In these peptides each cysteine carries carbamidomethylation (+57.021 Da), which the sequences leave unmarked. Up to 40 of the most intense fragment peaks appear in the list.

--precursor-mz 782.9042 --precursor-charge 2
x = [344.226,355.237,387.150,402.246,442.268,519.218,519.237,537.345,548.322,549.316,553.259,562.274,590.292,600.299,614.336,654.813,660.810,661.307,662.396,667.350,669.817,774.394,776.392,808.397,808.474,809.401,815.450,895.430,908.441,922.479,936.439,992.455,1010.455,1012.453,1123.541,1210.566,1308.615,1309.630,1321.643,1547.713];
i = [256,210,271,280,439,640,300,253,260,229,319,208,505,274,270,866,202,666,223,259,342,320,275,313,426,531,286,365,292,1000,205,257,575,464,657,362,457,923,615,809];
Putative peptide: IIQSIDSFADSNVR
ID confidence: very high
Precursor error: +2.9 ppm; Intensity explained: 35%; Cleavages seen: 7 of 13; Precursor neutral mass: 1563.794 Da
Ions assigned: {"b3": 355.237, "b4": 442.268, "b5-18": 537.345, "y10^2": 562.274, "y5": 590.292, "y12-18^2": 660.810, "y12-17^2": 661.307, "y12^2": 669.817, "precursor-17^2": 774.394, "y7": 808.397, "y8": 895.430, "y9-18": 992.455, "y9": 1010.455, "y10": 1123.541, "y11": 1210.566}

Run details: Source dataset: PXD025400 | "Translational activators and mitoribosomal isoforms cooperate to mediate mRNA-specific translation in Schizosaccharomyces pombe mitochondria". Derived from Schizosaccharomyces pombe 927. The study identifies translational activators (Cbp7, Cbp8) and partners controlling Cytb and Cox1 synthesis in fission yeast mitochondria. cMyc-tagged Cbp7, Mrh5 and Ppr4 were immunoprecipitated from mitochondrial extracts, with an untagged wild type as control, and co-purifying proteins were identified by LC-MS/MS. The sample: material: mitochondria; extract: anti-cMyc immunoprecipitate. Digestion enzyme: trypsin. Acquisition was done on timsTOF Pro.